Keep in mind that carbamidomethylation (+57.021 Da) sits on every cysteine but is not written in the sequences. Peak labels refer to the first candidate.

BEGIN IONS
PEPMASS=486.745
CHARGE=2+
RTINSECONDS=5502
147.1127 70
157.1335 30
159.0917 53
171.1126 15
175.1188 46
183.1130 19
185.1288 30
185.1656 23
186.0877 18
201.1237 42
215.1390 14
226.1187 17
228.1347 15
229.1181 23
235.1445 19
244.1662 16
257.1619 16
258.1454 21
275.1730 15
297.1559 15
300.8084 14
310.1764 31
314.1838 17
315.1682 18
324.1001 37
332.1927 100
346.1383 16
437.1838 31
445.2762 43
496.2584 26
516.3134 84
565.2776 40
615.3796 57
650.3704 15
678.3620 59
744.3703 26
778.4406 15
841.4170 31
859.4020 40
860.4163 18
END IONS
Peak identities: 147.1127 is y1 +K | 310.1764 is y2 +Y | 496.2584 is y3 +W | 744.3703 is y5 +TF | 859.4020 is y6 +D | 229.1181 is b2 +ID | 201.1237 is a2 | 159.0917 is immonium W
Potential peptides:
1. IDTFWYK, high, 98%
Mods: none
Molecular formula: C49H65N9O12
Calculated monoisotopic mass: 971.4753 Da
Cleavages seen: 5 of 6
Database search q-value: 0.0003
Organism: Rattus norvegicus
Precursor neutral mass: 971.475 Da
Stretches of unproven order: T3-F4
Another precursor seems to contribute: KLYCIYVAIGQK/3 at m/z 485.94, with 275.1730 is y2 | 332.1927 is y3 | 445.2762 is y4 | 516.3134 is y5 | 565.2776 is b4 | 615.3796 is y6 | 678.3620 is b5 | 778.4406 is y7

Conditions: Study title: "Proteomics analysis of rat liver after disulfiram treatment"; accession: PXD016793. Sampled organism(s): Rattus norvegicus. Sample conditions: strain: Sprague-Dawley; material: liver; treatment: disulfiram; dose: 100 mg/kg body weight; medium: standard diet; time: 12 weeks. For digestion, trypsin was used. Recorded with HCD fragmentation (instrument: Q Exactive).